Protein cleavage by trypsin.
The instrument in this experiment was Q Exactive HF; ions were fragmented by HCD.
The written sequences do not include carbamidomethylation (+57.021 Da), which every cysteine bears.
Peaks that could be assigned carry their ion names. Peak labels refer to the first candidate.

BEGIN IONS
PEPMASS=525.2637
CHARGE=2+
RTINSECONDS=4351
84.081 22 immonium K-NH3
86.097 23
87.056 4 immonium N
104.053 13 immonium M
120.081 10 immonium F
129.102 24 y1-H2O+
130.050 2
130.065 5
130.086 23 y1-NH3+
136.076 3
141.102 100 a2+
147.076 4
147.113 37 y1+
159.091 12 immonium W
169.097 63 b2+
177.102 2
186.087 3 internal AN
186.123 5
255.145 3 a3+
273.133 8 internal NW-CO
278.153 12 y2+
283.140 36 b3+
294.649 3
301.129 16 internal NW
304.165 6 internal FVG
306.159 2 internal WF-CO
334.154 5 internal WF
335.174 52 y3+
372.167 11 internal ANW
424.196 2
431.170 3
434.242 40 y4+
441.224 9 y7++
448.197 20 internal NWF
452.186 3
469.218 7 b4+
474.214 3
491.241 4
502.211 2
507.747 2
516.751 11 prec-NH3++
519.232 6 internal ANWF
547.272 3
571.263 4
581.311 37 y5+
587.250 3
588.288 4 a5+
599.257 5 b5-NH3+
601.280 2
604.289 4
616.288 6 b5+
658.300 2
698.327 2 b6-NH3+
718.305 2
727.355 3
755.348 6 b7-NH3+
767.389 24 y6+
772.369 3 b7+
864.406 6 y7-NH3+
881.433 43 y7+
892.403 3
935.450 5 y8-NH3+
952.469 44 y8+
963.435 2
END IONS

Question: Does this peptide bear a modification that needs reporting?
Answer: No modifications to list.

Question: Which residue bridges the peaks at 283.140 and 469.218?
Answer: Taking the difference yields 186.078, in agreement with tryptophan (W), residue mass 186.079.

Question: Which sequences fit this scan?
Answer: PANWFVGMK
Reliability: 99%

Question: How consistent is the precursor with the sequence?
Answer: Theoretical m/z = 525.2655, thus error = -3.4 ppm.

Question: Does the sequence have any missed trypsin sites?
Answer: No missed sites.

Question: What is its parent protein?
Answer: Putative glycosyl hydrolase, family 13 (PBR_0338, D8DXY9), residues 27 to 35.

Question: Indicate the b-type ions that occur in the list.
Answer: b2, b3, b4, b5 and b7.